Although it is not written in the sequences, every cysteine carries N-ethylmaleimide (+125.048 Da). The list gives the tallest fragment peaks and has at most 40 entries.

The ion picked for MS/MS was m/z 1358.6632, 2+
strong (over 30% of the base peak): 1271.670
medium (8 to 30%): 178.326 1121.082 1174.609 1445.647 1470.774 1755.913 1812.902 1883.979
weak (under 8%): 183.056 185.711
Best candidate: EGDSSPFIAGPSTAQPPPSGSGSFGLLR
Match probability: 90%
PTMs: none
Mass error: -0.8 ppm
Bonds covered: 7 of 27
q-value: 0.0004
Order not fixed by the main ion series: E1-S5, P6-I8, P11-T13, A14-Q15, P17-R28
Peak assignments:
1121.082: y23++
1174.609: y12
1271.670: y13
1445.647: b15
1470.774: y15
1755.913: y18
1812.902: y19
1883.979: y20

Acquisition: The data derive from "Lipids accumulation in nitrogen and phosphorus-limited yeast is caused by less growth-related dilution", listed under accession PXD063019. Organisms in this study: Yarrowia lipolytica and Rhodotorula toruloides. Conditions of this sample: strain: IFO0880; material: cells; method: label-free data-dependent acquisition, Orbitrap Fusion Lumos. The protease here was trypsin. Fragmentation = HCD.